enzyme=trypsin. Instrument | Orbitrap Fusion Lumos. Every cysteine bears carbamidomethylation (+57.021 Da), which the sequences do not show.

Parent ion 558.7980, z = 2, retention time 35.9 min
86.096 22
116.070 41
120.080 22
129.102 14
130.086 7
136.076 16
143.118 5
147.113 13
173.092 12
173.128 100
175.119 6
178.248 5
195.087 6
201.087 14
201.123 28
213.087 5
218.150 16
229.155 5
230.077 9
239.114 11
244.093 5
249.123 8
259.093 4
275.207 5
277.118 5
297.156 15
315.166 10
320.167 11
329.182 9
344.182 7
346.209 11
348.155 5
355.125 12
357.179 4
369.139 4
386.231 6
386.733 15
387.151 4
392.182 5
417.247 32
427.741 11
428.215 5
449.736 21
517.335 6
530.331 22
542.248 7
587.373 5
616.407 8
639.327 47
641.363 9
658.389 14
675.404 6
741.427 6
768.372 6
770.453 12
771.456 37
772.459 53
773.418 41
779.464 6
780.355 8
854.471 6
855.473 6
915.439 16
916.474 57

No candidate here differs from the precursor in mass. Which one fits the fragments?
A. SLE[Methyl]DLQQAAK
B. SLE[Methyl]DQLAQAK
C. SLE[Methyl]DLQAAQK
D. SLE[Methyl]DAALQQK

SLE[Methyl]DQLAQAK, option B. Number of matched b and y ions: 8 for A, 10 for B, 8 for C and 6 for D.

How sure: 0.90
Peak annotations: 147.11 [y1] | 218.15 [y2] | 346.21 [y3] | 417.25 [y4] | 530.33 [y5] | 658.39 [y6] | 773.42 [y7] | 916.47 [y8] | 201.12 [b2] | 344.18 [b3] | 129.10 [y1-H2O] | 130.09 [y1-NH3] | 329.18 [y3-NH3] | 641.36 [y6-NH3] | 449.74 [y8-H2O++] | 173.13 [a2] | 244.09 [int DQ] | 259.09 [int E[Methyl]D] | 357.18 [int DQL] | 369.14 [int E[Methyl]DQ-H2O] | 387.15 [int E[Methyl]DQ] | 428.22 [int DQLA] | 86.10 [L/I immonium]